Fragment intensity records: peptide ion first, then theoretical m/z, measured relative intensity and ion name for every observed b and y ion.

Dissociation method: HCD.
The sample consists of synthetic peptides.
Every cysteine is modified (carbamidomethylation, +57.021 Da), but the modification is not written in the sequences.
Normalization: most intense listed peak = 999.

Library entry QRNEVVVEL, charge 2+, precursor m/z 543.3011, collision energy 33
[132.1019, 185] [y1] [261.1445, 81] [y2] [264.6299, 33] [b4^2+] [285.1670, 8] [b2]
[314.1641, 116] [b5^2+] [360.2129, 36] [y3] [363.6983, 94] [b6^2+] [413.2325, 20] [b7^2+]
[528.2525, 214] [b4] [627.3209, 509] [b5] [726.3893, 999] [b6] [825.4577, 537] [b7]
[954.5003, 205] [b8]

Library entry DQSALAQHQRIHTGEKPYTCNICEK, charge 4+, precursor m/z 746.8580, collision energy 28
[147.1128, 178] [y1] [244.0928, 653] [b2] [331.1248, 181] [b3] [592.7574, 299] [y9^2+]
[656.8049, 138] [y10^2+] [663.3130, 162] [y5] [712.0104, 138] [y17^3+] [714.3417, 165] [b7]
[757.6968, 250] [y18^3+] [800.3829, 259] [y19^3+] [824.0620, 759] [y20^3+] [861.7567, 505] [y21^3+]
[885.4357, 404] [y22^3+] [914.4464, 999] [y23^3+] [1184.5074, 230] [y9]

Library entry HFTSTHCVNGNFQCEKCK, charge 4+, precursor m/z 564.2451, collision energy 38
[147.1128, 291] [y1] [285.1346, 999] [b2] [307.1435, 710] [y2] [324.1448, 130] [b8^3+]
[356.1641, 182] [b6^2+] [362.6595, 41] [y5^2+] [386.1823, 114] [b3] [435.2384, 346] [y3]
[436.1794, 699] [b7^2+] [485.7136, 292] [b8^2+] [542.7351, 383] [b9^2+] [557.2444, 129] [y8^2+]
[564.2810, 759] [y4] [571.2458, 456] [b10^2+] [574.2620, 328] [b5] [701.8015, 40] [b12^2+]
[706.3047, 55] [y17^3+] [711.3209, 291] [b6] [724.3116, 568] [y5] [852.3702, 188] [y6]
[871.3516, 50] [b7] [999.4387, 126] [y7]

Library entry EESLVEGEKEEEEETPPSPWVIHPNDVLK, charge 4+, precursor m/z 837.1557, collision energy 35
[147.1128, 278] [y1] [259.0925, 431] [b2] [260.1969, 174] [y2] [343.1976, 32] [y6^2+]
[346.1245, 251] [b3] [359.2653, 132] [y3] [411.7271, 55] [y7^2+] [459.2086, 122] [b4]
[474.2922, 56] [y4] [501.2769, 61] [y13^3+] [533.6278, 174] [y14^3+] [558.2770, 45] [b5]
[659.3693, 246] [y11^2+] [685.3879, 670] [y6] [702.8853, 57] [y12^2+] [751.4117, 226] [y13^2+]
[799.9381, 999] [y14^2+] [822.4468, 311] [y7] [850.4620, 62] [y15^2+] [935.5309, 207] [y8]
[1034.5994, 82] [y9] [1130.5211, 56] [b10] [1220.6786, 55] [y10] [1259.5637, 64] [b11]
[1317.7313, 158] [y11] [1404.7634, 57] [y12] [1501.8162, 84] [y13]

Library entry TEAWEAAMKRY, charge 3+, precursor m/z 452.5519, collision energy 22
[182.0812, 17] [y1] [231.0975, 187] [b2] [299.1625, 2] [y4^2+] [302.1347, 20] [b3]
[334.6811, 5] [y5^2+] [338.1823, 5] [y2] [370.1996, 29] [y6^2+] [434.7209, 33] [y7^2+]
[466.2773, 7] [y3] [488.2140, 2] [b4] [527.7606, 144] [y8^2+] [563.2791, 999] [y9^2+]
[597.3177, 15] [y4] [617.2566, 4] [b5] [627.8004, 173] [y10^2+] [668.3549, 17] [y5]
[688.2937, 2] [b6] [739.3920, 25] [y6] [868.4346, 27] [y7] [1054.5139, 1] [y8]

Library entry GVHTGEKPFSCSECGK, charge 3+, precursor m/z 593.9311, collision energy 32
[147.1128, 210] [y1] [204.1343, 241] [y2] [294.1561, 442] [b3] [364.1649, 304] [y3]
[395.2037, 254] [b4] [580.2396, 229] [y5] [581.2678, 155] [b6] [600.2628, 183] [y10^2+]
[600.7770, 169] [b11^2+] [693.2949, 376] [y12^2+] [708.8143, 79] [b13^2+] [709.3628, 142] [b7]
[740.2702, 230] [y6] [743.8187, 999] [y13^2+] [812.3481, 212] [y14^2+] [827.3022, 614] [y7]
[974.3706, 275] [y8] [1071.4233, 789] [y9]

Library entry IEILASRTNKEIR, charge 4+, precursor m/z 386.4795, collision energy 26
[175.1190, 245] [y1] [243.1339, 203] [b2] [273.1739, 13] [y4^2+] [288.2030, 364] [y2]
[330.1954, 34] [y5^2+] [356.2180, 35] [b3] [358.8720, 54] [y9^3+] [380.7192, 301] [y6^2+]
[396.5667, 180] [y10^3+] [417.2456, 109] [y3] [434.2614, 141] [y11^3+] [458.7698, 11] [y7^2+]
[477.2756, 72] [y12^3+] [502.2858, 305] [y8^2+] [537.8044, 999] [y9^2+] [545.3406, 15] [y4]
[594.3464, 897] [y10^2+] [760.4312, 140] [y6]

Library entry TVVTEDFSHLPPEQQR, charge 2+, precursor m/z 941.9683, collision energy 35
[175.1190, 70] [y1] [201.1234, 245] [b2] [300.1918, 37] [b3] [303.1775, 49] [y2]
[401.2395, 13] [b4] [431.2361, 73] [y3] [645.3090, 21] [b6] [657.3315, 89] [y5]
[754.3842, 999] [y6] [792.3761, 34] [y13^2+] [792.3774, 34] [b7] [841.9103, 13] [y14^2+]
[867.4683, 165] [y7] [1004.5272, 89] [y8] [1016.4683, 64] [b9] [1091.5592, 100] [y9]
[1129.5524, 22] [b10] [1238.6277, 77] [y10] [1353.6545, 53] [y11] [1482.6971, 37] [y12]
[1583.7449, 65] [y13] [1682.8132, 17] [y14]